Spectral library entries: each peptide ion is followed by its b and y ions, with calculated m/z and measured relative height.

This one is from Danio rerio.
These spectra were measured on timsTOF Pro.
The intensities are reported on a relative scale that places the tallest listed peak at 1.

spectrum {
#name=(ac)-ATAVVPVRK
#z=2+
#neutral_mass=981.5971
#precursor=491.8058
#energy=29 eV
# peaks
215.10   0.05 <b2>
286.14   0.19 <b3>
303.21   0.03 <y2>
385.21   0.16 <b4>
402.28   0.03 <y3>
484.28   0.05 <b5>
499.34   0.84 <y4>
598.40   1.00 <y5>
697.47   0.34 <y6>
768.51   0.12 <y7>
836.50   0.02 <b8>
869.56   0.02 <y8>
}

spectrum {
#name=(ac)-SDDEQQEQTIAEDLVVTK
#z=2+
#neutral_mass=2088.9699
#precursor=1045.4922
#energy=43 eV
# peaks
245.08   0.48 <b2>
248.16   0.58 <y2>
347.23   1.00 <y3>
360.10   0.72 <b3>
446.30   0.27 <y4>
489.15   0.79 <b4>
559.38   0.58 <y5>
617.20   0.58 <b5>
674.41   0.23 <y6>
745.26   0.65 <b6>
803.45   0.38 <y7>
874.31   0.22 <b7>
874.49   0.57 <y8>
987.57   0.23 <y9>
1088.62   0.15 <y10>
1103.41   0.72 <b9>
1216.68   0.77 <y11>
}

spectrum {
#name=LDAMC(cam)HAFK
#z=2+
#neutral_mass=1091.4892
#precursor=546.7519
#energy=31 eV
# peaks
229.12   0.27 <b2>
294.18   0.76 <y2>
300.16   0.14 <b3>
365.22   0.26 <y3>
502.28   1.00 <y4>
662.31   0.88 <y5>
728.29   0.47 <b6>
793.35   0.27 <y6>
864.39   0.31 <y7>
979.41   0.41 <y8>
}

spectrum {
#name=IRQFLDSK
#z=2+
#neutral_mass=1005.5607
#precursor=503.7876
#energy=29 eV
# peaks
234.14   0.94 <y2>
270.19   0.28 <b2>
349.17   0.13 <y3>
398.25   0.75 <b3>
462.26   0.66 <y4>
545.32   0.77 <b4>
609.32   0.06 <y5>
658.40   0.69 <b5>
737.38   0.23 <y6>
773.43   1.00 <b6>
860.46   0.17 <b7>
893.48   0.35 <y7>
}

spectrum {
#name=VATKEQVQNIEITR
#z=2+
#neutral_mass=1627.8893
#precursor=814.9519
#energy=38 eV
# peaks
272.16   0.57 <b3>
276.17   0.55 <y2>
389.25   0.59 <y3>
400.26   0.54 <b4>
518.29   0.72 <y4>
529.30   0.30 <b5>
631.38   1.00 <y5>
657.36   0.71 <b6>
745.42   0.32 <y6>
756.43   0.45 <b7>
873.48   0.22 <y7>
884.48   0.26 <b8>
972.55   0.14 <y8>
998.53   0.32 <b9>
1100.61   0.62 <y9>
1229.65   0.10 <y10>
1458.79   0.15 <y12>
}

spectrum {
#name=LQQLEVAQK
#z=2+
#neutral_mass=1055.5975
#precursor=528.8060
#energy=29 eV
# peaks
242.15   0.32 <b2>
275.17   0.53 <y2>
346.21   0.47 <y3>
370.21   0.32 <b3>
445.28   0.86 <y4>
574.32   0.56 <y5>
612.34   0.28 <b5>
687.40   0.73 <y6>
711.40   0.40 <b6>
815.46   1.00 <y7>
943.52   0.23 <y8>
}

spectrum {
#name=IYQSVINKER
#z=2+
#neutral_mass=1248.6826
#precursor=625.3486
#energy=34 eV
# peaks
304.16   0.13 <y2>
405.21   0.63 <b3>
432.26   0.68 <y3>
492.25   0.23 <b4>
546.30   0.23 <y4>
659.38   1.00 <y5>
704.40   0.10 <b6>
758.45   0.49 <y6>
818.44   0.53 <b7>
845.48   0.37 <y7>
973.54   0.20 <y8>
}

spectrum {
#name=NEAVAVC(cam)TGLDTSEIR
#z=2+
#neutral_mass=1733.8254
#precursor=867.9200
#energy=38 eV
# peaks
244.09   0.28 <b2>
288.20   0.42 <y2>
315.13   1.00 <b3>
414.20   0.65 <b4>
417.25   0.26 <y3>
485.24   0.41 <b5>
504.28   0.36 <y4>
584.30   0.31 <b6>
605.33   0.31 <y5>
720.35   0.41 <y6>
744.33   0.26 <b7>
833.44   0.20 <y7>
845.38   0.18 <b8>
890.46   0.61 <y8>
902.40   0.17 <b9>
991.51   0.07 <y9>
1015.49   0.15 <b10>
1151.54   0.08 <y10>
1250.60   0.18 <y11>
1321.64   0.07 <y12>
1420.71   0.16 <y13>
}

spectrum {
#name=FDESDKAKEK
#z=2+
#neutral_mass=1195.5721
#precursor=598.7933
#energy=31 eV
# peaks
263.10   0.47 <b2>
276.16   0.32 <y2>
392.15   0.62 <b3>
404.25   0.89 <y3>
475.29   0.79 <y4>
479.18   0.62 <b4>
594.20   0.21 <b5>
603.38   0.95 <y5>
718.41   1.00 <y6>
722.30   0.65 <b6>
793.34   0.15 <b7>
805.44   0.74 <y7>
934.48   0.12 <y8>
1049.51   0.27 <y9>
1050.47   0.27 <b9>
}

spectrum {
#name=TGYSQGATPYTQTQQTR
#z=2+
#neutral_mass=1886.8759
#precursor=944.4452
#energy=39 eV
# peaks
276.17   0.64 <y2>
322.14   0.28 <b3>
404.23   0.55 <y3>
409.17   0.33 <b4>
532.28   0.38 <y4>
537.23   0.57 <b5>
594.25   0.43 <b6>
633.33   0.81 <y5>
665.29   0.43 <b7>
761.39   0.85 <y6>
766.34   0.78 <b8>
862.44   0.14 <y7>
1025.50   0.36 <y8>
1026.45   0.17 <b10>
1122.55   1.00 <y9>
1127.50   0.28 <b11>
1223.60   0.28 <y10>
1294.64   0.46 <y11>
1479.72   0.30 <y13>
1566.75   0.28 <y14>
}

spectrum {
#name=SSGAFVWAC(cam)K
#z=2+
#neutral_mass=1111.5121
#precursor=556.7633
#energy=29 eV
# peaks
232.09   0.36 <b3>
303.13   0.27 <b4>
307.14   0.75 <y2>
378.18   0.94 <y3>
450.20   0.35 <b5>
549.27   0.12 <b6>
564.26   1.00 <y4>
663.33   0.16 <y5>
735.35   0.26 <b7>
806.38   0.21 <b8>
810.40   0.19 <y6>
881.43   0.24 <y7>
938.46   0.17 <y8>
1025.49   0.04 <y9>
}

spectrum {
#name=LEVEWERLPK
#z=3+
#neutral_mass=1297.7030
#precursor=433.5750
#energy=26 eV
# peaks
243.13   0.08 <b2>
244.17   0.40 <y2>
357.25   0.35 <y3>
414.74   0.67 <y6 2+>
479.26   0.42 <y7 2+>
513.35   0.51 <y4>
528.80   1.00 <y8 2+>
593.32   0.28 <y9 2+>
642.39   0.60 <y5>
828.47   0.32 <y6>
942.47   0.16 <b7>
957.52   0.29 <y7>
}

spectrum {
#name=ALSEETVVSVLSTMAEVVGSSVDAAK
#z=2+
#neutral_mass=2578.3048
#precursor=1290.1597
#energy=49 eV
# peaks
289.19   1.00 <y3>
404.21   0.93 <y4>
503.28   0.65 <y5>
530.25   0.70 <b5>
590.31   0.50 <y6>
677.35   0.48 <y7>
730.36   0.43 <b7>
734.37   0.76 <y8>
829.43   0.50 <b8>
833.44   0.20 <y9>
916.46   0.54 <b9>
932.50   0.69 <y10>
1015.53   0.74 <b10>
1061.55   0.17 <y11>
1132.58   0.46 <y12>
1263.62   0.37 <y13>
1364.67   0.33 <y14>
1451.70   0.24 <y15>
}

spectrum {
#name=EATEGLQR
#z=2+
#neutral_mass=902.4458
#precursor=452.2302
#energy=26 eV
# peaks
201.09   0.04 <b2>
302.13   0.19 <b3>
303.18   0.20 <y2>
416.26   0.40 <y3>
473.28   1.00 <y4>
488.20   0.13 <b5>
601.28   0.03 <b6>
602.33   0.26 <y5>
703.37   0.60 <y6>
774.41   0.35 <y7>
}